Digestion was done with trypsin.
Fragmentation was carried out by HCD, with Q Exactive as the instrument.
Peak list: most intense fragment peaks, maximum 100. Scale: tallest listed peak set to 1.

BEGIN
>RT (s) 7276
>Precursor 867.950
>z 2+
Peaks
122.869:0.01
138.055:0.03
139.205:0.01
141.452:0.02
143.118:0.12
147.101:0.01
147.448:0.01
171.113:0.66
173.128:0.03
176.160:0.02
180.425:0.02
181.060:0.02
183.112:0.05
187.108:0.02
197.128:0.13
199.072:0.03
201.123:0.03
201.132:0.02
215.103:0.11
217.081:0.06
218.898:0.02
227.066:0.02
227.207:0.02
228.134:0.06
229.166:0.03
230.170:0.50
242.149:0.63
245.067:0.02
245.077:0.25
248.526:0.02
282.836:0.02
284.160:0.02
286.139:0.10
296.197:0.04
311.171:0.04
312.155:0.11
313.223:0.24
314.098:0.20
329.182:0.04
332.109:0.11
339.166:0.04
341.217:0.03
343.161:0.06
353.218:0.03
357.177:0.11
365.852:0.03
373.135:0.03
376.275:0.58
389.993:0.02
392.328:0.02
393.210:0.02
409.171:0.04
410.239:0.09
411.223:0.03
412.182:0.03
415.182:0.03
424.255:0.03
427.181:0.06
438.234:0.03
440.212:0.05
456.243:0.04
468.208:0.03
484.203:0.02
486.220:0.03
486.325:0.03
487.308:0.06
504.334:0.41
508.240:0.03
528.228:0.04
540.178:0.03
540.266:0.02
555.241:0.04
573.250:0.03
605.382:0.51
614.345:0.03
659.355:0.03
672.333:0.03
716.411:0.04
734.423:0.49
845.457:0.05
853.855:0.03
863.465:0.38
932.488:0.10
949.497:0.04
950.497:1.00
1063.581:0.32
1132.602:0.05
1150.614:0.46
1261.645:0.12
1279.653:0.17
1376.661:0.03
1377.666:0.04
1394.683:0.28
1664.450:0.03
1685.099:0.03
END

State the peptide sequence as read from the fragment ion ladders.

The 2+ precursor at m/z 867.950 corresponds to a neutral mass of 1733.885 Da.

y ladder as read from the C-terminus, with water plus a proton (19.018) as the base:
y1 376.275: +357.257 = K(+229.16)
y2 504.334: +128.059 = Q
y3 605.382: +101.048 = T
y4 734.423: +129.041 = E
y5 863.465: +129.042 = E
y6 950.497: +87.032 = S
y7 1063.581: +113.084 = L/I
y8 1150.614: +87.033 = S
y9 1279.653: +129.039 = E
y10 1394.683: +115.030 = D
Step from the last y ion to MH+: 340.21 = a stretch that the mass alone does not identify

b-ion ladder, read starting at the N-terminus, from a single proton (1.007):
b2 171.113: +170.106 = a gap consistent with A + V, or G + L/I
b3 242.149: +71.036 = A
b4 341.217: +99.068 = V
b5 456.243: +115.026 = D

Partial sequence: [gap 170.106]AVDESLSEETQK[+229.1629]. L stands for leucine or isoleucine, which have the same mass.

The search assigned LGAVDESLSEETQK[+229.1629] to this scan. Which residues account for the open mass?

170.106 = LG (calculated 170.106)
Calculated mass 1733.889 Da; observed 1733.885 Da.

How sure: secure
Fragment matches: 376.28 = y1, 504.33 = y2, 605.38 = y3, 734.42 = y4, 863.47 = y5, 950.50 = y6, 1063.58 = y7, 1150.61 = y8, 1279.65 = y9, 1394.68 = y10, 171.11 = b2, 242.15 = b3, 341.22 = b4, 456.24 = b5, 486.33 = y2-H2O, 487.31 = y2-NH3, 716.41 = y4-H2O, 845.46 = y5-H2O, 932.49 = y6-H2O, 1132.60 = y8-H2O, 1261.65 = y9-H2O, 1376.66 = y10-H2O, 1377.67 = y10-NH3, 438.23 = b5-H2O, 143.12 = a2, 313.22 = a4, 173.13 = int SL-CO, 183.11 = int SL-H2O, 187.11 = int VD-CO, 199.07 = int ES-H2O, 201.12 = int SL, 215.10 = int VD, 217.08 = int ES, 227.07 = int DE-H2O, 228.13 = int GAV, 245.08 = int DE, 286.14 = int AVD, 314.10 = int DES-H2O, 332.11 = int DES, 343.16 = int GAVD, 415.18 = int AVDE, 230.17 = whole tag